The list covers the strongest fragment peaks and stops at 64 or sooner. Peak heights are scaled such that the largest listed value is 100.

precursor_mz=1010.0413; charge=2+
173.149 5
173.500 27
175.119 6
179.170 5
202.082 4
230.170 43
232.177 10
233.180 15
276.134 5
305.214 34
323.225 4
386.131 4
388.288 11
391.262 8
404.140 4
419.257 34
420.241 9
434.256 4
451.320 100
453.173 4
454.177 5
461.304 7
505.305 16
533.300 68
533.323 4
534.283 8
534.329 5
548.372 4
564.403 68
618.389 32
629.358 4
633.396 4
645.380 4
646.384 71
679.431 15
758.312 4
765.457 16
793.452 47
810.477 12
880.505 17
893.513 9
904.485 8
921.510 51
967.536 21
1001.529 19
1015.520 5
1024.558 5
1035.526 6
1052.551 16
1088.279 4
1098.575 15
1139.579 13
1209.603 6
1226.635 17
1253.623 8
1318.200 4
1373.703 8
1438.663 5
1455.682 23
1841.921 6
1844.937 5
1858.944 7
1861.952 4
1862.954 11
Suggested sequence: (tmtpro)-NNLFQMSNSDIK(tmtpro) (confidence 99%)
Formula: C75[13C]14H145N19[15N]4O27S | Calculated monoisotopic mass: 2018.0752 Da | Error: -3.5 ppm | Bond coverage: 11 of 11 | Order taken from the database: none
Interpreted peaks: internal SN 202.082; internal FQ 276.134; intact tag 305.214; a1 391.262; internal SNSD 404.140; b1 419.257; y1 451.320; a2 505.305; b2 533.300; y2 564.403; a3 618.389; b3-NH3 629.358; b3 646.384; y3 679.431; a4 765.457; b4 793.452; y5 880.505; a5 893.513; b5-NH3 904.485; b5 921.510; y6 967.536; precursor-NH3++ 1001.529; a6 1024.558; b6-NH3 1035.526; b6 1052.551; y7 1098.575; b7 1139.579; y8-NH3 1209.603; y8 1226.635; b8 1253.623; y9 1373.703; b10-NH3 1438.663; b10 1455.682

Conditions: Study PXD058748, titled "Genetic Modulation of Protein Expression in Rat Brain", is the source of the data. The sample derives from Rattus norvegicus. Sample conditions: material: whole brain. Protein digestion was performed with trypsin. The spectra come from Orbitrap Fusion, and fragmentation was by HCD.